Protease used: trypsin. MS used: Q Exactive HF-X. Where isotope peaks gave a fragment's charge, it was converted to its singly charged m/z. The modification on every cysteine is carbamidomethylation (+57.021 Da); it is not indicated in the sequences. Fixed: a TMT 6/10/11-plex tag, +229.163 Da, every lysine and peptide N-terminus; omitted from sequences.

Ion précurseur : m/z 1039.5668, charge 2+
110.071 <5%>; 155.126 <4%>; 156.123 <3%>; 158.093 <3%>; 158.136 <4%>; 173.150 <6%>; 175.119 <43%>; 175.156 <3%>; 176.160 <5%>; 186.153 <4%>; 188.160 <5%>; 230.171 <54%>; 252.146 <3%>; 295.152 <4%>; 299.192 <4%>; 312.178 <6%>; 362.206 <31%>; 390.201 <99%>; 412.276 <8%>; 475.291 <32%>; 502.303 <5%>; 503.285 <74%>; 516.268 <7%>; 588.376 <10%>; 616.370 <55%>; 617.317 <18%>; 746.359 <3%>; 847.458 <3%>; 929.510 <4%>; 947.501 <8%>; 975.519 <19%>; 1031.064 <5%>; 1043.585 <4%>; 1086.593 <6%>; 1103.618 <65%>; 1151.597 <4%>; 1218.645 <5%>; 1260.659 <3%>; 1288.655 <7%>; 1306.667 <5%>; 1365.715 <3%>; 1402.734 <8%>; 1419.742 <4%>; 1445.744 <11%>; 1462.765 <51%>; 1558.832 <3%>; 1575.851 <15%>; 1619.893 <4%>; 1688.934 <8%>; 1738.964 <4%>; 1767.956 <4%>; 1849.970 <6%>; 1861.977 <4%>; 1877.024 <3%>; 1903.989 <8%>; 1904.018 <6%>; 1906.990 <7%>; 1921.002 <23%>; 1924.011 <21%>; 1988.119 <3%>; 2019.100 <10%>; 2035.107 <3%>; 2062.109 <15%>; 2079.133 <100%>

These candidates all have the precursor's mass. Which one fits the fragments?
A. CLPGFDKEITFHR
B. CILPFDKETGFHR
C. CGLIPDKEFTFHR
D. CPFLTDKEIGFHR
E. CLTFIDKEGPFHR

Answer: B, CILPFDKETGFHR. Counting the matched b and y ions gives 8 for A, 17 for B, 6 for C, 7 for D and 8 for E.

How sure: 99%
Peak identities: 110.071 immonium H, 158.093 y1-NH3, 175.119 y1, 230.171 whole tag, 295.152 y2-NH3, 312.178 y2, 362.206 a1, 390.201 b1, 475.291 a2, 503.285 b2, 516.268 y4, 588.376 a3, 616.370 b3, 617.317 y5, 746.359 y6, 947.501 internal-PFDKET, 975.519 b6, 1031.064 p-NH3^2, 1086.593 y7-NH3, 1103.618 y7, 1218.645 y8, 1365.715 y9, 1445.744 y10-NH3, 1462.765 y10, 1558.832 y11-NH3, 1575.851 y11, 1619.893 b10, 1688.934 y12, 1904.018 b12